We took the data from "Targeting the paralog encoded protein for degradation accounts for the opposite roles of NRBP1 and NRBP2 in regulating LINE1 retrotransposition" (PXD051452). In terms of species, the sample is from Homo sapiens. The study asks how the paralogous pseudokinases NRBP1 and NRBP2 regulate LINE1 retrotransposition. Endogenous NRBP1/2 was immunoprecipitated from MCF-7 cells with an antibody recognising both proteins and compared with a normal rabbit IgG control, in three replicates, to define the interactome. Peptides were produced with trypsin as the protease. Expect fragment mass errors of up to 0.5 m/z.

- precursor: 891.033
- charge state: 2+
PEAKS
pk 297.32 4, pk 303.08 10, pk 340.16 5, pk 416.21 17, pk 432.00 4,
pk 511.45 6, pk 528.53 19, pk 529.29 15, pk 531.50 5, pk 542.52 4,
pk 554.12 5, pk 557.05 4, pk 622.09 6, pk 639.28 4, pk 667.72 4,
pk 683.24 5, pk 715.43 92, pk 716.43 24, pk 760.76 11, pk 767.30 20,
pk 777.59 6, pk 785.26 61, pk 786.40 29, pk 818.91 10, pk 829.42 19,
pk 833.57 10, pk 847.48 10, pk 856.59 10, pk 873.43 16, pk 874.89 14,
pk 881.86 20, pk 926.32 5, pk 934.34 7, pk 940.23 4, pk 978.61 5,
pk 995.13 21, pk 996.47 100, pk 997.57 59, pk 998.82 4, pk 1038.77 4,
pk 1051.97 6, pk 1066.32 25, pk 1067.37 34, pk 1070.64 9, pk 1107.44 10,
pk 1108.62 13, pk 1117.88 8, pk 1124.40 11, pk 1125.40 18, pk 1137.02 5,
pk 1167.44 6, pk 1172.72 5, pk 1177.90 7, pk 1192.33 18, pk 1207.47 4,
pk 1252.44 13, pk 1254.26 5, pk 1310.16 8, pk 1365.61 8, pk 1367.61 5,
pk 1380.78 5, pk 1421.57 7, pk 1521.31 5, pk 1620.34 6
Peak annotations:
715.43: y(7)
996.47: y(10) +PLA
1124.40: y(11) +Q
1252.44: y(12) +Q
1365.61: y(13) +L
683.24: y(13)(2+)
303.08: b(2) +(+42.01)-LF
416.21: b(3) +L
785.26: b(6) +LQQ
1066.32: b(9) +PLA
1107.44: y(11)-NH3
639.28: b(5)-H2O
767.30: b(6)-H2O
881.86: precursor-H2O(2+)
716.43: y(7) iso1
997.57: y(10) iso1
Best match: (+42.01)-LFLLQQPLAPSGLTLK
Confidence: very likely
Mods: acetylation on the N-terminus
Elemental formula: C85H141N19O22
Monoisotopic mass: 1780.0499 Da
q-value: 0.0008
Protein: Rhomboid domain-containing protein 2 (RHBDD2, Q6NTF9)
Residues: 36-51
Taxon: Homo sapiens